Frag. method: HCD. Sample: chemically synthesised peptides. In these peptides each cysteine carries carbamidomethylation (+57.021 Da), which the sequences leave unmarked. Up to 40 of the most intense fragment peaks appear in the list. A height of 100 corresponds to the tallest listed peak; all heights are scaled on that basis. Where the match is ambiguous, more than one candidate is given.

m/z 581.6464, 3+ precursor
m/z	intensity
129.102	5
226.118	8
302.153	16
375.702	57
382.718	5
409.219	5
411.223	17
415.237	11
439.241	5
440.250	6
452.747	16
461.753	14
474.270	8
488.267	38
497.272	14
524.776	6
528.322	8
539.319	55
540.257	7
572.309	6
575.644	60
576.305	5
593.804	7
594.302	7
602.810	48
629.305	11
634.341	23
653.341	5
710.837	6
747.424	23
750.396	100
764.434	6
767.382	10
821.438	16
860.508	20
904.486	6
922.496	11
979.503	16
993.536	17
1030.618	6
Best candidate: KDPVVPQGTAPLMFSR (firm, 98%)
Elemental formula: C78H127N21O22S
Theoretical neutral mass: 1741.9185 Da
Error: -0.7 ppm
Cleavages seen: 8 of 15
Neutral mass: 1741.917 Da
Order not fixed by the main ion series: K1-V4, P6-Q7, G8-T9, F14-R16
Peaks accounted for: y3 at 409.22 | y4 at 540.26 | y5 at 653.34 | y6 at 750.40 | y6++ at 375.70 | y9 at 979.50 | y11++ at 602.81 | b4 at 440.25 | b5 at 539.32 | b7 at 764.43 | b7++ at 382.72 | b9 at 922.50 | b9++ at 461.75 | b10 at 993.54 | b10++ at 497.27 | y11-H2O++ at 593.80 | y11-NH3++ at 594.30 | b2-H2O at 226.12 | b9-H2O at 904.49 | b9-H2O++ at 452.75 | b10-H2O++ at 488.27 | precursor-H2O+++ at 575.64 | int. DPVV at 411.22